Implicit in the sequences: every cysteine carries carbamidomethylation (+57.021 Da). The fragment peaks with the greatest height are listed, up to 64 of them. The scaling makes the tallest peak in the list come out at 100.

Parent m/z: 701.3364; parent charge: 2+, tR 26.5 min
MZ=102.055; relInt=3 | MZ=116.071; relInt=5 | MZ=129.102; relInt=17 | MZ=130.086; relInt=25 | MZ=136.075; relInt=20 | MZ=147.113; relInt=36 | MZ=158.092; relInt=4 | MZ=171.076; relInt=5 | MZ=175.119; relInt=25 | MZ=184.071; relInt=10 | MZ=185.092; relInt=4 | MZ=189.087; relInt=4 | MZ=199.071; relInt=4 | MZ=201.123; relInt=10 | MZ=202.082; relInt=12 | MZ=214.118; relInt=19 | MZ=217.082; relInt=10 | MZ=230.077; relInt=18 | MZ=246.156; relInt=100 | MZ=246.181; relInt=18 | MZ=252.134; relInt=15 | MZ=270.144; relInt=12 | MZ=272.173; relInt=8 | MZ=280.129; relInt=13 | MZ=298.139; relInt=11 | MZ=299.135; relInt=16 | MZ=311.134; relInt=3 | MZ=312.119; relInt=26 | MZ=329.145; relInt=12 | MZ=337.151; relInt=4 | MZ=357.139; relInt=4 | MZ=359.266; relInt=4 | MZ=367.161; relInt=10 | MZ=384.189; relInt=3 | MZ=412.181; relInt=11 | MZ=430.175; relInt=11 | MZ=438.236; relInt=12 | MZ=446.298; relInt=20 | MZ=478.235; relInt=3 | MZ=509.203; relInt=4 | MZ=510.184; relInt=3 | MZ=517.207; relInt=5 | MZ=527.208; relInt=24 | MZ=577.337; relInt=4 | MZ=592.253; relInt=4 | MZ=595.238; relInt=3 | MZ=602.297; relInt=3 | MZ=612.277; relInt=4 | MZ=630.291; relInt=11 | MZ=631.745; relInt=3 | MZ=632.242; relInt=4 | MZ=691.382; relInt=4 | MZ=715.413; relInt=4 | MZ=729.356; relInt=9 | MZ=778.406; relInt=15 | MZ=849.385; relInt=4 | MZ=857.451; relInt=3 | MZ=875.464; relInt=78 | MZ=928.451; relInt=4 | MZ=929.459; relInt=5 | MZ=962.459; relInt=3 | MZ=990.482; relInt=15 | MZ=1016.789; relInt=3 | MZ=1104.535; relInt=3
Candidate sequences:
1. [Gln->pyro-Glu]-QSVNDPSNMSLVK, 99%
Elemental formula: C58H96N16O22S
Theoretical neutral mass: 1400.6606 Da
Precursor mass error: -1.7 ppm
Explained intensity: 62%
Backbone bonds with an ion: 11 of 12
Organism: Homo sapiens
Precursor neutral mass: 1400.658 Da
Residues the ladder does not order: Q1-S2
Fragment ions:
147.113 → y1
246.181 → y2
359.266 → y3
446.298 → y4
577.337 → y5
691.382 → y6
778.406 → y7
875.464 → y8
438.236 → y8^2
990.482 → y9
1104.535 → y10
199.071 → b2
298.139 → b3
412.181 → b4
527.208 → b5
129.102 → y1-H2O
130.086 → y1-NH3
857.451 → y8-H2O
280.129 → b3-H2O
509.203 → b5-H2O
510.184 → b5-NH3
171.076 → a2
270.144 → a3
384.189 → a4
184.071 → int(SN-H2O)
185.092 → int(PS)
201.123 → int(SL)
202.082 → int(SN)
214.118 → int(VN)
230.077 → int(ND)
299.135 → int(PSN)
329.145 → int(VND)
430.175 → int(PSNM)
517.207 → int(PSNMS)
630.291 → int(PSNMSL)

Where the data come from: The sample derives from Homo sapiens. Conditions of this sample: run type: fraction series; material: post-mortem brain tissue; clinical group: dementia; fraction: ERLIC fraction 11. Acquired with HCD fragmentation.